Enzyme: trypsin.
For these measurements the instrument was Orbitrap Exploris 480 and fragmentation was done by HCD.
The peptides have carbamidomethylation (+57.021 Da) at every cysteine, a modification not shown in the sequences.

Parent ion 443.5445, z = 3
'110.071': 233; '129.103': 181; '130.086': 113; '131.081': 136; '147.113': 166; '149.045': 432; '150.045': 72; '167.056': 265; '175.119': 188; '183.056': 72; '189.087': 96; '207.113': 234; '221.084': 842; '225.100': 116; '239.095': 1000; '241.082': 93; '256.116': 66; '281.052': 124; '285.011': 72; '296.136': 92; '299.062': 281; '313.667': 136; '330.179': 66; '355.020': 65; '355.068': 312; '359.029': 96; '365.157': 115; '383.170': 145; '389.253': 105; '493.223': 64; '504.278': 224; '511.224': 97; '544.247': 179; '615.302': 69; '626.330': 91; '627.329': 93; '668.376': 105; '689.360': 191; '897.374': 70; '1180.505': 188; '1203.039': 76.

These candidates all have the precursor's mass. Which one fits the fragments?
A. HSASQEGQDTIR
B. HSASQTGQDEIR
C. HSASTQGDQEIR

A. How many b and y ions does each candidate match? 9 for A, 6 for B and 4 for C.

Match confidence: 0.99
Annotated peaks:
imm. H: 110.071
y1: 175.119
b2: 225.100
b5++: 256.116
b3: 296.136
b4-H2O: 365.157
b4: 383.170
y3: 389.253
b5-H2O: 493.223
y4: 504.278
b5: 511.224
y5-NH3: 615.302
y6: 689.360